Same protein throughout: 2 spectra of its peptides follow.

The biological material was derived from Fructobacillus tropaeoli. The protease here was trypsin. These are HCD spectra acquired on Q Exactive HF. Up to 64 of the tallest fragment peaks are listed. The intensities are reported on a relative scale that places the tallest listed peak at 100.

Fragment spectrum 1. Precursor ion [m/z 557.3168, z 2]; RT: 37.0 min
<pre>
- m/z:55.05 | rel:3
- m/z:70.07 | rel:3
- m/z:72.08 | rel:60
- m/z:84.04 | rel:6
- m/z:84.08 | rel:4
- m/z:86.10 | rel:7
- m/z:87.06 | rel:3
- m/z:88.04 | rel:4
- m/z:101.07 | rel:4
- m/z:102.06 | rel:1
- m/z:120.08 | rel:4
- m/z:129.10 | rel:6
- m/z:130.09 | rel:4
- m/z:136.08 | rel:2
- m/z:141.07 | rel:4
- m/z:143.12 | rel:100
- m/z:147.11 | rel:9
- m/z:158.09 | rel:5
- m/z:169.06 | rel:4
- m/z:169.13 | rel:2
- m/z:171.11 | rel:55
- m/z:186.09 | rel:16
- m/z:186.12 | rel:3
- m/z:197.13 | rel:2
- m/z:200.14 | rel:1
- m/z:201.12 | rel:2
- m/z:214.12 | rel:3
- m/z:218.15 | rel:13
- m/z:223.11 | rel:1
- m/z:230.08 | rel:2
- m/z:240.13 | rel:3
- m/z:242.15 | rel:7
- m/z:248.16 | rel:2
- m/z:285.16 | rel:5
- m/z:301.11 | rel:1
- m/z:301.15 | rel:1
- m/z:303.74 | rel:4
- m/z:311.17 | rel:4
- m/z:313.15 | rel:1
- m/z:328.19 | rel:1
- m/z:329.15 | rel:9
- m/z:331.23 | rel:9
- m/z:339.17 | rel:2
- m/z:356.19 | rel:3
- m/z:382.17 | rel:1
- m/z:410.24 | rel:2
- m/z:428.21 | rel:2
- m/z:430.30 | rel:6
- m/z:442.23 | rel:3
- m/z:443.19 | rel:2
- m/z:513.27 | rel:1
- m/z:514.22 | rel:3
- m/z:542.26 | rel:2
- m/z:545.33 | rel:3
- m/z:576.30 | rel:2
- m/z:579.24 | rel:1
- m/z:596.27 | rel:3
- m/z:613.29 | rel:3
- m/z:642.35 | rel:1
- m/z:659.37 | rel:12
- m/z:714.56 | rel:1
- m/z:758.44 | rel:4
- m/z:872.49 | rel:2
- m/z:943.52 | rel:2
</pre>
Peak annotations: 147.11 y1; 218.15 y2; 331.23 y3; 430.30 y4; 545.33 y5; 659.37 y6; 758.44 y7; 872.49 y8; 943.52 y9; 171.11 b2; 242.15 b3; 356.19 b4; 129.10 y1-H2O; 130.09 y1-NH3; 200.14 y2-H2O; 201.12 y2-NH3; 642.35 y6-NH3; 339.17 b4-NH3; 143.12 a2; 158.09 internal-AN-CO; 186.09 internal-AN; 186.12 internal-NV-CO; 214.12 internal-NV; 230.08 internal-ND; 285.16 internal-VAN; 329.15 internal-VND; 428.21 internal-VNDV; 442.23 internal-NDVI; 443.19 internal-NVND; 72.08 imm V; 84.08 imm K-NH3; 86.10 imm L/I; 87.06 imm N; 88.04 imm D
Peptide matches:
1. AVANVNDVIAK (near certain)

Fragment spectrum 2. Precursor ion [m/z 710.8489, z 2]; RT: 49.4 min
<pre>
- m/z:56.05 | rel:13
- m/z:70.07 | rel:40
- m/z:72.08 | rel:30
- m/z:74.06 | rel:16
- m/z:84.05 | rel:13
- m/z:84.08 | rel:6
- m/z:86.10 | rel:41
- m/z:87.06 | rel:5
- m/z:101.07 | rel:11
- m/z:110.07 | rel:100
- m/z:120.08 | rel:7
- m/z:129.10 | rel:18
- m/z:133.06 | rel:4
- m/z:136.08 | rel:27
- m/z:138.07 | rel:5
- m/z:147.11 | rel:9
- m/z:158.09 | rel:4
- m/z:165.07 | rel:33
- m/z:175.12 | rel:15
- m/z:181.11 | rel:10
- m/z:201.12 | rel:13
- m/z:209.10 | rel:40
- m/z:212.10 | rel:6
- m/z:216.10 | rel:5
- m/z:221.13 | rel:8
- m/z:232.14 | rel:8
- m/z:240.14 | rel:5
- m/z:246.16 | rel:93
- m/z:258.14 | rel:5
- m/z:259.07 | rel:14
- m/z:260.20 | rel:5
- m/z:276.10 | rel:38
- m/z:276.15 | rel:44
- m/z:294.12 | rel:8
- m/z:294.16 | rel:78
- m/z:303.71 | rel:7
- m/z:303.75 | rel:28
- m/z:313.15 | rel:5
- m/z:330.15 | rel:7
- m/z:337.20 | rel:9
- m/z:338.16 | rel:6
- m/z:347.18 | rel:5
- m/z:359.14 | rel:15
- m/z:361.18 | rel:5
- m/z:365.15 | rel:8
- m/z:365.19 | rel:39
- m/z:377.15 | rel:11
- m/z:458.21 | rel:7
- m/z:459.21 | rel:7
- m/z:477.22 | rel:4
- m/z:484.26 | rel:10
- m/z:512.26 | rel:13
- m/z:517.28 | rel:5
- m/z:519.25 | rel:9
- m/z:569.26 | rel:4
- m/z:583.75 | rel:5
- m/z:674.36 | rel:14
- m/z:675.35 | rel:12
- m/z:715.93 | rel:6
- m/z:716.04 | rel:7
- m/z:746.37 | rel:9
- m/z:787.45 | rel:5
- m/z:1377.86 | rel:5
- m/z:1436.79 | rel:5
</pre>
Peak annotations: 175.12 y1; 246.16 y2; 361.18 y3; 519.25 y5; 746.37 y7; 294.16 b3; 365.19 b4; 512.26 b5; 158.09 y1-NH3; 276.15 b3-H2O; 347.18 b4-H2O; 129.10 a2; 337.20 a4; 484.26 a5; 181.11 internal-HA-CO; 201.12 internal-LS; 209.10 internal-HA; 72.08 imm V; 86.10 imm L/I; 87.06 imm N; 110.07 imm H; 120.08 imm F; 136.08 imm Y
Peptide matches:
1. GVHAFYNLSADAR (near certain)

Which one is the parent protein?
Enolase (eno, A0A3F3HFR4).

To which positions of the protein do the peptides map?
AVANVNDVIAK (67-77), GVHAFYNLSADAR (423-435).

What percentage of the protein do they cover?
24 of the 441 residues, or 5%.